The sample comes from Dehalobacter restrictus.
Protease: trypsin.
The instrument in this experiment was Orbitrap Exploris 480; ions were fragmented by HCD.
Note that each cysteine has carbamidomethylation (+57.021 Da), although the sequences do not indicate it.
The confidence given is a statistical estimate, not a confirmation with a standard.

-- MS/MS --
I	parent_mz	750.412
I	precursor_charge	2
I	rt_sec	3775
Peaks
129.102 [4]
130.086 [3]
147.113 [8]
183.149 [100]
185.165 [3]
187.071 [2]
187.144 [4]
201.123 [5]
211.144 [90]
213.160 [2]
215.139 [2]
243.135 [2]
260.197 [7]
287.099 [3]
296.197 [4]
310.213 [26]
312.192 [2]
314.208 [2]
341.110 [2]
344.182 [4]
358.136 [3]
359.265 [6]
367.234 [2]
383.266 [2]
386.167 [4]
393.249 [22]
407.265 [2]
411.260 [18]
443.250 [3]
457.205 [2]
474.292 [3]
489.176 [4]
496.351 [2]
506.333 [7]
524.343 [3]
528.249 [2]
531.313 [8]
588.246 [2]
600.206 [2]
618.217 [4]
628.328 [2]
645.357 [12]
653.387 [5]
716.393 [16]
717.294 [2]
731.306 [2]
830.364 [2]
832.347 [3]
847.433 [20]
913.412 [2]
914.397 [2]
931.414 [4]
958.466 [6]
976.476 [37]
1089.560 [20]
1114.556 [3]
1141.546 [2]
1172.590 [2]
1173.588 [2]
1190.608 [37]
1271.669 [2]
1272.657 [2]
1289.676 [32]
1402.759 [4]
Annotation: 147.113: y1+, 260.197: y2+, 359.265: y3+, 474.292: y4+, 531.313: y5+, 645.357: y6+, 716.393: y7+, 847.433: y8+, 976.476: y9+, 1089.560: y10+, 1190.608: y11+, 1289.676: y12+, 1402.759: y13+, 211.144: b2+, 310.213: b3+, 411.260: b4+, 524.343: b5+, 653.387: b6+, 1141.546: b11+, 129.102: y1-H2O+, 130.086: y1-NH3+, 628.328: y6-NH3+, 958.466: y9-H2O+, 1172.590: y11-H2O+, 1173.588: y11-NH3+, 1271.669: y12-H2O+, 1272.657: y12-NH3+, 393.249: b4-H2O+, 506.333: b5-H2O+, 183.149: a2+, 383.266: a4+, 496.351: a5+, 185.165: internal IV-CO, 187.144: internal TI-CO, 201.123: internal VT, 213.160: internal IV, 215.139: internal TI, 243.135: internal IE, 287.099: internal NGD, 296.197: internal IVT-H2O, 314.208: internal IVT, 344.182: internal TIE, 358.136: internal ANGD, 386.167: internal NGDV, 443.250: internal VTIE
Peptide matches:
1) PIVTIEMANGDVIK | 0.99
Formula: C66H114N16O21S
Monoisotopic mass: 1498.8065 Da
Intensity explained: 92%
Bond coverage: 13 of 13
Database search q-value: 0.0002
Taxon: Dehalobacter restrictus
Observed mass: 1498.809 Da